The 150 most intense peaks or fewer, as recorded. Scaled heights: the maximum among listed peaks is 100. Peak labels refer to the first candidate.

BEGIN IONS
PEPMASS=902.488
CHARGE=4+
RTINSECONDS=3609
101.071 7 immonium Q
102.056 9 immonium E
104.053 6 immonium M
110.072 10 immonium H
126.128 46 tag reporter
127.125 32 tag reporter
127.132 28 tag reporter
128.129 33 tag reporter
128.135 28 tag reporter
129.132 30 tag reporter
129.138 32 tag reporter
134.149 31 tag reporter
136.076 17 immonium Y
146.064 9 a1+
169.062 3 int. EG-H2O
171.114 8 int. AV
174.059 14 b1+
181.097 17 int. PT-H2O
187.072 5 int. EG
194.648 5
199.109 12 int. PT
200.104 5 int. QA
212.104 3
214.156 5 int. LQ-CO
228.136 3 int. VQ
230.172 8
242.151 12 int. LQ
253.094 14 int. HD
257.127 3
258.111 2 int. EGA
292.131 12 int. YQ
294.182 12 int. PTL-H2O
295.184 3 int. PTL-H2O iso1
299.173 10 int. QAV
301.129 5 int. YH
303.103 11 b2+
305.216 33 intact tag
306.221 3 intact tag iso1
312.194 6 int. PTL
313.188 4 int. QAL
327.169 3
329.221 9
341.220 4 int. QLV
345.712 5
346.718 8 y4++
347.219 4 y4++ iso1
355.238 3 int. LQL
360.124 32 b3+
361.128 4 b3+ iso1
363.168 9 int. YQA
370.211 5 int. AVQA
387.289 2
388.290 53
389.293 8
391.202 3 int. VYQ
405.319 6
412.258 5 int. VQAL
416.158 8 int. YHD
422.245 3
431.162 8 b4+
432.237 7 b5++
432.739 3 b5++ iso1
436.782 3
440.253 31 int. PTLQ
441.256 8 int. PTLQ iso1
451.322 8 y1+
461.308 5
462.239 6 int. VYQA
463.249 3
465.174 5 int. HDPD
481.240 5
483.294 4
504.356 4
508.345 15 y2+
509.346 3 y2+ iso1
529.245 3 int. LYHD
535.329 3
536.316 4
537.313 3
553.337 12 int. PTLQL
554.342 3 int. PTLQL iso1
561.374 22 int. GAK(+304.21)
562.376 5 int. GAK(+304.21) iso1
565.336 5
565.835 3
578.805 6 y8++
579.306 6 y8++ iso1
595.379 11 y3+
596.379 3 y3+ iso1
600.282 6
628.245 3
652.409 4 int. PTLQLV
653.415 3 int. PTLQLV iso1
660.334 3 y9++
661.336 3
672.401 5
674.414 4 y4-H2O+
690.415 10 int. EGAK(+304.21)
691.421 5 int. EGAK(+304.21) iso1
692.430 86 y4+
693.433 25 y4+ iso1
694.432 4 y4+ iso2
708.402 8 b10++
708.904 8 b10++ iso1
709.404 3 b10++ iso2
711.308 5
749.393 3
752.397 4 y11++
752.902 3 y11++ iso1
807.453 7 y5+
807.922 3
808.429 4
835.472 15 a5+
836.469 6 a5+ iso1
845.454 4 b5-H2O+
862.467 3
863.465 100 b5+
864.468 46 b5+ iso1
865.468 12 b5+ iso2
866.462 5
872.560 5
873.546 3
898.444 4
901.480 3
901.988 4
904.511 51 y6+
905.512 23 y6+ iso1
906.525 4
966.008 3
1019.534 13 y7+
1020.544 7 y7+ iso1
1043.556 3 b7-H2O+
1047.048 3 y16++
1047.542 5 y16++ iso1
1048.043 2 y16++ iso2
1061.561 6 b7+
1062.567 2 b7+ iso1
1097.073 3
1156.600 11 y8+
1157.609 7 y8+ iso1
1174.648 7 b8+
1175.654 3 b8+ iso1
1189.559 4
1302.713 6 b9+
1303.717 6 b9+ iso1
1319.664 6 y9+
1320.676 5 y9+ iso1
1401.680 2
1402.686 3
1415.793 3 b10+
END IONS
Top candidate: (+42.01)-MEGAK(+304.21)PTLQLVYQAVQALYHDPDPSGK(+304.21), secure, 99%
Modifications: acetylation on the N-terminus, a TMTpro tag on K5 and a TMTpro tag on K27 | Chemical formula: C150[13C]14H258N36[15N]4O48S | Calculated mass: 3605.9049 Da | Intensity explained: 85% | Taxon: Mus musculus | Measured neutral mass: 3605.923 Da

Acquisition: The biological source of the sample is Mus musculus. Recorded for this sample: material: medial prefrontal cortex. Proteins were cut into peptides with trypsin. Instrument = Orbitrap Fusion Lumos.